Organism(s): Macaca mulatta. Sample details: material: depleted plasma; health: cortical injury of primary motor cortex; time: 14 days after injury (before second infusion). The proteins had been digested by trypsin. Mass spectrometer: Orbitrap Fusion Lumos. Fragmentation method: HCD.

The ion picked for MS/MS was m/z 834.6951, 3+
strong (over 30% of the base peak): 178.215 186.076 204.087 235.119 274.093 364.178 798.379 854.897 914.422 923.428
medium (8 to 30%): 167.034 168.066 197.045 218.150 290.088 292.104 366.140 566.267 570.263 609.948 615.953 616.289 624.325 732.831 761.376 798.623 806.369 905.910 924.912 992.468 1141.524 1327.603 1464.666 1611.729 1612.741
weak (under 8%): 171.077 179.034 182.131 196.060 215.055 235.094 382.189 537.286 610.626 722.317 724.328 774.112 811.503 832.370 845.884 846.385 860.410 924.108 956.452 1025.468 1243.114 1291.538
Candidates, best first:
1) HPFHWGGHEHSSTTTK plus O-linked sugar of composition HexNAc1Hex1NeuAc1 (+656.228 Da), site not determined (strong)
Neutral mass: 2501.063 Da
Peaks accounted for:
ox HexNAc-2H2O: 168.066
ox HexNAc-H2O: 186.076
ox HexNAc: 204.087
b2: 235.119
ox NeuAc-H2O: 274.093
ox NeuAc: 292.104
b3-18: 364.178
ox HexHexNAc: 366.140
b3: 382.189
y5: 537.286
y15(3+): 570.263
Y0(3+): 615.953
Y0(3+) M+1: 616.289
y6: 624.325
y13-17(2+): 724.328
y13(2+): 732.831
y7: 761.376
y14(2+): 806.369
y15-18(2+): 845.884
y15-17(2+): 846.385
y15(2+): 854.897
Y0(2+): 923.428
y11: 1141.524
b11-18: 1291.538
y12: 1327.603
y13: 1464.666
y14: 1611.729
y14 M+1: 1612.741